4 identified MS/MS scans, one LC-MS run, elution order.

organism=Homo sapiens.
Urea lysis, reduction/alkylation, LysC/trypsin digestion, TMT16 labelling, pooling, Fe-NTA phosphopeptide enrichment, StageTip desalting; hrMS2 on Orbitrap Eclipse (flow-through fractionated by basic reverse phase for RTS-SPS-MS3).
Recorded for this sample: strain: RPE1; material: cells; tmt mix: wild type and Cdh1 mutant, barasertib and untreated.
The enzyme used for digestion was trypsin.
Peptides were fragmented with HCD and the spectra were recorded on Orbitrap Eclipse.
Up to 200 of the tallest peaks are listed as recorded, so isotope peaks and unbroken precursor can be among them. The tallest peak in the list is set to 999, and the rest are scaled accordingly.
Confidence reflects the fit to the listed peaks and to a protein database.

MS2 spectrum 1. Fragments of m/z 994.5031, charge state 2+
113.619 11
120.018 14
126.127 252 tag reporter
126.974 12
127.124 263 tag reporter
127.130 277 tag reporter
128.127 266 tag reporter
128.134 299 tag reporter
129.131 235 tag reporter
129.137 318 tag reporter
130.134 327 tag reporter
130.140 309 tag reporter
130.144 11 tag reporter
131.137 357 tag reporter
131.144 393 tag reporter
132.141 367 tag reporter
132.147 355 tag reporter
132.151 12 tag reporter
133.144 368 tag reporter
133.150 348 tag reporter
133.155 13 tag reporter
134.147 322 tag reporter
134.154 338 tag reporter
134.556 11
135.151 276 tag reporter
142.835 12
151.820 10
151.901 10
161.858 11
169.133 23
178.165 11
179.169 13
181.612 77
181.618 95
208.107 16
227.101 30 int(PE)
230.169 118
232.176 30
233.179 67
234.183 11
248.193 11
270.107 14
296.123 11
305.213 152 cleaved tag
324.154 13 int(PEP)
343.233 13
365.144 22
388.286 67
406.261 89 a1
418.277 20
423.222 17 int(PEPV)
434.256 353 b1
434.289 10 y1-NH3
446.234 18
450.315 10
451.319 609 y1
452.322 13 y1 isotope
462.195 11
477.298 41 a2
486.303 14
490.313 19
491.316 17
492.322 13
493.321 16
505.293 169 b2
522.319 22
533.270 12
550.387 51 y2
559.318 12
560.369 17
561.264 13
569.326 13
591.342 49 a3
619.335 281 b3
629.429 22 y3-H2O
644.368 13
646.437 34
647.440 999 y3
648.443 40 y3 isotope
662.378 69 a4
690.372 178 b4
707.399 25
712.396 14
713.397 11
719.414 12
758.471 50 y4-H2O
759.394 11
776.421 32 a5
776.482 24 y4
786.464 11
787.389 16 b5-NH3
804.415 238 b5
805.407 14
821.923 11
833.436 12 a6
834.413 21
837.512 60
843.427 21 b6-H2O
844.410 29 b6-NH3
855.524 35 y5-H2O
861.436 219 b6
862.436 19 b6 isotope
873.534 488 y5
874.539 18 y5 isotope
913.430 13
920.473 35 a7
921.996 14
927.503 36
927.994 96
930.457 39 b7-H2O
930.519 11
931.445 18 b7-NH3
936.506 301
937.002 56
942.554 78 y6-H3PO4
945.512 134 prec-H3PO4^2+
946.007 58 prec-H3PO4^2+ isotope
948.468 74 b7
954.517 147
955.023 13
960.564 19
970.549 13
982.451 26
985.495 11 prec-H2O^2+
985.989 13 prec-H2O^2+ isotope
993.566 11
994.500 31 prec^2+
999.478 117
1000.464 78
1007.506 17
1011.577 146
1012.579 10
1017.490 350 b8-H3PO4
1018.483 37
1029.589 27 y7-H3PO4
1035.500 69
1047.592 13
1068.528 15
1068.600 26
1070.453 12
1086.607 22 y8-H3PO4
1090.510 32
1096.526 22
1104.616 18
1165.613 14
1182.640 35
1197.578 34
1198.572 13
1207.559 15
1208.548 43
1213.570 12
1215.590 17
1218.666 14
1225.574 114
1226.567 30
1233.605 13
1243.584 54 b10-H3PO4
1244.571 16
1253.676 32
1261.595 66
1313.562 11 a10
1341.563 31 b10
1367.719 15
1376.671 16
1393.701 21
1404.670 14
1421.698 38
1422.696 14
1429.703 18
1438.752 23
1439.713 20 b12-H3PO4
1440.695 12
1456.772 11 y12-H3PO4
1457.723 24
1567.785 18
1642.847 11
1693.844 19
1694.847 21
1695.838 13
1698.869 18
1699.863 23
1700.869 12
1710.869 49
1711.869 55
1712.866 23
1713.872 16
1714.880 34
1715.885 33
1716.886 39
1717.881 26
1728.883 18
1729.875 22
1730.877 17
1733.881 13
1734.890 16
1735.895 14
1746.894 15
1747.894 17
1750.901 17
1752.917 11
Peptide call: (+304.21)-EANANGSS(+79.97)PEPVK(+304.21) (confident, 98%)
Error: +0.4 ppm | Intensity explained: 75% | Protein match: MAP7 domain-containing protein 1 (MAP7D1, Q3KQU3) | Location: 735-747 | Observed mass: 1986.992 Da | Order not fixed by the main ion series: none

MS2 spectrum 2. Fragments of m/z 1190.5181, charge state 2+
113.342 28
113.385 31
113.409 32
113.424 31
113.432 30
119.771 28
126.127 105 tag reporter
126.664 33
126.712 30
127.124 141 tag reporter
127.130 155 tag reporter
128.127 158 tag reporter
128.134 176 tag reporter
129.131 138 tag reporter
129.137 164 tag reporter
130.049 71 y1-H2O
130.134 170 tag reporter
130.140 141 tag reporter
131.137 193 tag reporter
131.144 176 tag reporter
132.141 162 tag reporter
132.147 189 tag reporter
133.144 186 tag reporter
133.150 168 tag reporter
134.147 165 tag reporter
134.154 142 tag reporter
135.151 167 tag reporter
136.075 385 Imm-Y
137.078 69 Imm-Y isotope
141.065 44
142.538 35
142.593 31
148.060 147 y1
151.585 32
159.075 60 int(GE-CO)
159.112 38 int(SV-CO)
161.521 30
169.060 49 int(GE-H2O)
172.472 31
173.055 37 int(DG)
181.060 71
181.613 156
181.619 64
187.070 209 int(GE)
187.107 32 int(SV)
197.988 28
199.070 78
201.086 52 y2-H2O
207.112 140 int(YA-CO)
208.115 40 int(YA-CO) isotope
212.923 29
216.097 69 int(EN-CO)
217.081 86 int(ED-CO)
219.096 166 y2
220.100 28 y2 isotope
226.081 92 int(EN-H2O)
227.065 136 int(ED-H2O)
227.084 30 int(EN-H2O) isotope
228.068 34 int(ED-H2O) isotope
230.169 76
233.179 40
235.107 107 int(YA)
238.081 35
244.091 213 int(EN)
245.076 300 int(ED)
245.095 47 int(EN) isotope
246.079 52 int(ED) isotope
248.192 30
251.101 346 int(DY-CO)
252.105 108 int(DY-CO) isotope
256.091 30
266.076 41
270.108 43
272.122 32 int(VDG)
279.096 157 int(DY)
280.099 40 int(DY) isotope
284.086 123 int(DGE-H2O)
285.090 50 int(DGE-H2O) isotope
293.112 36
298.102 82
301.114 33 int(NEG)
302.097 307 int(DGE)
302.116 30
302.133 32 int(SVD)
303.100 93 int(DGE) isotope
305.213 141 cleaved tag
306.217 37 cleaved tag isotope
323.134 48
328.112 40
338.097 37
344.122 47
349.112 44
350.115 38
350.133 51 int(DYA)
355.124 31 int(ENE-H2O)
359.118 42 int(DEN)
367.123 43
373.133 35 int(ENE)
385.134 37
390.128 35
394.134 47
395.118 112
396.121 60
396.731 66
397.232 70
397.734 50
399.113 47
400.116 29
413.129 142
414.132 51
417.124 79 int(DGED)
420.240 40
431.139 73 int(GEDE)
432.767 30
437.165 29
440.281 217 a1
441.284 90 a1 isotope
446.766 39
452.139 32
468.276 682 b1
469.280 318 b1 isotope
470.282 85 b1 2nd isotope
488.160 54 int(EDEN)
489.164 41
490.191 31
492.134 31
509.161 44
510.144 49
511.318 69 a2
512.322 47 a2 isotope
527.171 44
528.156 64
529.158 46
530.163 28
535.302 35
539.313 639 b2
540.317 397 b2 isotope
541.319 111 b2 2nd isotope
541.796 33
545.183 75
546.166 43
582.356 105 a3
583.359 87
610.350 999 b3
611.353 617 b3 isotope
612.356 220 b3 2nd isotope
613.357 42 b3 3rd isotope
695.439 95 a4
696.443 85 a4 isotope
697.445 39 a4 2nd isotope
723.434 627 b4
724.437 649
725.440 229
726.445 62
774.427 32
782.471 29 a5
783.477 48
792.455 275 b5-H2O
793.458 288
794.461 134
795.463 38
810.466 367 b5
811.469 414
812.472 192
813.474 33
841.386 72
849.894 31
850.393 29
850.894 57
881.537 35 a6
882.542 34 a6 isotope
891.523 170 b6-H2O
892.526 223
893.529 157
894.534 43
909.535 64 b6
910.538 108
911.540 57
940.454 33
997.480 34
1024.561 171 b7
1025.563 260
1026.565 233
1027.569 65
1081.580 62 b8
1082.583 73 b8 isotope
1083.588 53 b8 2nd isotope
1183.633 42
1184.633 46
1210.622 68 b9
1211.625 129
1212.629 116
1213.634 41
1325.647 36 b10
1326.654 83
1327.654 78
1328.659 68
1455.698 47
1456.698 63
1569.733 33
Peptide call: (+304.21)-YAALSVDGEDENEGEDYAE (confident, 99%)
Error: +0.7 ppm | Intensity explained: 66% | Protein match: Eukaryotic translation initiation factor 4B (EIF4B, P23588) | Location: 593-611 | Observed mass: 2379.022 Da | Order not fixed by the main ion series: E11-Y17

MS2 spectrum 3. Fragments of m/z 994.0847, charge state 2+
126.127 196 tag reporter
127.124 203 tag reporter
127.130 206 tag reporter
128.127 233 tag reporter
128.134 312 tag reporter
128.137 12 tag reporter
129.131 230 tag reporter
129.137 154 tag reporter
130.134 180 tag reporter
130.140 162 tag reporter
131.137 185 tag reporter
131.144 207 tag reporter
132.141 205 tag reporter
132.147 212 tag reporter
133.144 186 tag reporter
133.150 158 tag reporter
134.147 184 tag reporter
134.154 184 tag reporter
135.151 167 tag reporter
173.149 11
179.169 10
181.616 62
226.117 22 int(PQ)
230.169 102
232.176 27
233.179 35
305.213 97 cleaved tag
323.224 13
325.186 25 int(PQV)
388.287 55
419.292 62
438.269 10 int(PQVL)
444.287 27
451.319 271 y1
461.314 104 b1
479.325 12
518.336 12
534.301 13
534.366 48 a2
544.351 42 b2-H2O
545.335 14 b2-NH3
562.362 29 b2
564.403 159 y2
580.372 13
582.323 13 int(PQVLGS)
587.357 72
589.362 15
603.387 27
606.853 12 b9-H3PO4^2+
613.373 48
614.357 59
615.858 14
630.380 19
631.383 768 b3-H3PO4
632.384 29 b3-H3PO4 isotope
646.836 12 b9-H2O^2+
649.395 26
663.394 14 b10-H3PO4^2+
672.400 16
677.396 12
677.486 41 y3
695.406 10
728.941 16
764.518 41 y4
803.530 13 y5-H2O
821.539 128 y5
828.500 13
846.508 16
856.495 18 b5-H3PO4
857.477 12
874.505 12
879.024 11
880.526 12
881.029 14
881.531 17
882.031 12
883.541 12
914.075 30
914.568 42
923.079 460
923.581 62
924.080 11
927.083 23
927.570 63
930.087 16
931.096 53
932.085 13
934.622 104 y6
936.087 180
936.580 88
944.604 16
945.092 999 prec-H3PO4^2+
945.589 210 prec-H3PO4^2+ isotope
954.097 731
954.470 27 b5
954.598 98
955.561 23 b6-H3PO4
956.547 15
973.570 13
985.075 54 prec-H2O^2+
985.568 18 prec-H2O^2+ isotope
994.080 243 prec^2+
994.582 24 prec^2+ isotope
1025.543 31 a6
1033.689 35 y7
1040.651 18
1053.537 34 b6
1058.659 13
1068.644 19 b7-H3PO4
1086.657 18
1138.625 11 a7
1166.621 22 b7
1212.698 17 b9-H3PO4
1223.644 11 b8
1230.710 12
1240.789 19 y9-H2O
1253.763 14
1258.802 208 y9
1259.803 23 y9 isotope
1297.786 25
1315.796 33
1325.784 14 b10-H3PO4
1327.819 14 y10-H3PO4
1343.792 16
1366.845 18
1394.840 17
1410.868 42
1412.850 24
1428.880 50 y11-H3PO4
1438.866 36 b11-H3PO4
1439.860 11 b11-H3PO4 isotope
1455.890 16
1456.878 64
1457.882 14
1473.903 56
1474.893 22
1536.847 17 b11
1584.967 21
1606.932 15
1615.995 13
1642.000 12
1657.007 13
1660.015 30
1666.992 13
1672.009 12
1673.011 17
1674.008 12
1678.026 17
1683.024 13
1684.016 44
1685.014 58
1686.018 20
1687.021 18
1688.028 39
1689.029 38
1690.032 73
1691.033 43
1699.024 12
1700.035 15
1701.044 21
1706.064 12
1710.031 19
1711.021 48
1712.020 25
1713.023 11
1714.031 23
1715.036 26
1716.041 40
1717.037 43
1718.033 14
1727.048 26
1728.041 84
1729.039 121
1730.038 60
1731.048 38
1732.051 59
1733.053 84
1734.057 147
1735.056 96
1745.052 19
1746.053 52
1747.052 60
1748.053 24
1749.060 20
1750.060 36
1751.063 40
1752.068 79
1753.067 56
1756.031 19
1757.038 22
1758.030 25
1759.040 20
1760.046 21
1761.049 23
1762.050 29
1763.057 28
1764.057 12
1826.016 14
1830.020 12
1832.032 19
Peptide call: (+304.21)-RTS(+79.97)PQVLGSILK(+304.21) (confident, 99%)
Error: +1.2 ppm | Intensity explained: 59% | Protein match: FMR1-interacting protein NUFIP2 (NUFIP2, Q7Z417) | Location: 570-581 | Observed mass: 1986.155 Da | Order not fixed by the main ion series: P4-Q5

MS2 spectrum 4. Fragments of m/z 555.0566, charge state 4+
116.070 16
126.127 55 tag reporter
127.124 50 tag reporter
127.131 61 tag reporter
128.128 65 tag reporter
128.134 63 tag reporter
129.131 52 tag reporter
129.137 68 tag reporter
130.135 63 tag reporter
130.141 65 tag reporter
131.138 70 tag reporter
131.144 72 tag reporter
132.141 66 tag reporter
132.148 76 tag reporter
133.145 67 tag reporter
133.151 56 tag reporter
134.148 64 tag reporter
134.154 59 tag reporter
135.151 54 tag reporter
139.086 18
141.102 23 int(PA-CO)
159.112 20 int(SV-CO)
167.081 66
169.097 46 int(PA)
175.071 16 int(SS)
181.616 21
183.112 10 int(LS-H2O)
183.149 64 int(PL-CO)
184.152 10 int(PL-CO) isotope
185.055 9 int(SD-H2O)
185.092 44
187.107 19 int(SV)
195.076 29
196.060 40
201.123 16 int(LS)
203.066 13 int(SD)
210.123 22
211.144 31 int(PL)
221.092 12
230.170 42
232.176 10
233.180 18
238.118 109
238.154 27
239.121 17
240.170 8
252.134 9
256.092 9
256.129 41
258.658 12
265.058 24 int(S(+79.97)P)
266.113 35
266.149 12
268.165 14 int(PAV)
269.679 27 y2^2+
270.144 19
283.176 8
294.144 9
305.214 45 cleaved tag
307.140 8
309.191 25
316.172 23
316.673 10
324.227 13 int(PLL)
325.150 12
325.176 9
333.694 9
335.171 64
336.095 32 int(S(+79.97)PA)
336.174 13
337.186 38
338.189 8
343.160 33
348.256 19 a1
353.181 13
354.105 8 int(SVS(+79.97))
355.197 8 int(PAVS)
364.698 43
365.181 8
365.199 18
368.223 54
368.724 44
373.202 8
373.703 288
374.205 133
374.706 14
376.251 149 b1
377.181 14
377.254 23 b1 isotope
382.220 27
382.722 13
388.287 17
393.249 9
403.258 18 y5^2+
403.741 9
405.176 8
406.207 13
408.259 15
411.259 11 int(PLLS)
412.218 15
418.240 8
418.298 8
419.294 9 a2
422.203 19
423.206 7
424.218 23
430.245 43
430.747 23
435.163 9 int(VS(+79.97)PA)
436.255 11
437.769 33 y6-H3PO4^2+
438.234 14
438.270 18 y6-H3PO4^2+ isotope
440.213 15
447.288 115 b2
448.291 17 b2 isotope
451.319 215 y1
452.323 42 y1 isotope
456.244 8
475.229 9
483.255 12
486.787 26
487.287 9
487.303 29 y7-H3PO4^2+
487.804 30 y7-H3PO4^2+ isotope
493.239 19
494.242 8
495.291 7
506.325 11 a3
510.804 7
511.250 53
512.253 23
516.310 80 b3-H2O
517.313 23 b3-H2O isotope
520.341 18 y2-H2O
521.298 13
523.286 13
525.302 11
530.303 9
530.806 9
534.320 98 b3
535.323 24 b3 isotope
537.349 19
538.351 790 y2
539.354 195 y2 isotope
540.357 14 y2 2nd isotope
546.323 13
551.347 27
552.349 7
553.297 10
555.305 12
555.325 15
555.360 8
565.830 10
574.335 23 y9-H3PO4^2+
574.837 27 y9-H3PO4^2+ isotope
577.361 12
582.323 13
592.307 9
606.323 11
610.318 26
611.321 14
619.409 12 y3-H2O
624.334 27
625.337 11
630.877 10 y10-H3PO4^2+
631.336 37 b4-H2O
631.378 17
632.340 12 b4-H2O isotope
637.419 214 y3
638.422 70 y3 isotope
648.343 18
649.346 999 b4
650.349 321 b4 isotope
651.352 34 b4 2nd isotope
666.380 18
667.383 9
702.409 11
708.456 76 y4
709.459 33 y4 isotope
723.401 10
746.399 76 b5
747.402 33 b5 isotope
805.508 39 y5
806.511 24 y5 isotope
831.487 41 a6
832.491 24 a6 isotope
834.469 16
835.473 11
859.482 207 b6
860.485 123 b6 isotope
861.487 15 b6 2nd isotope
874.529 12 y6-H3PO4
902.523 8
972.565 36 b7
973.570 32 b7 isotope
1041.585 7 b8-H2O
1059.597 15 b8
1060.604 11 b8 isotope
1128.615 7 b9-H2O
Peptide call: (+304.21)-AASDPLLSSVS(+79.97)PAVSK(+304.21) (confident, 98%)
Error: +1.0 ppm | Intensity explained: 72% | Protein match: Transcription factor E3 (TFE3, P19532) | Location: 546-561 | Observed mass: 2216.197 Da | Order not fixed by the main ion series: S9-S11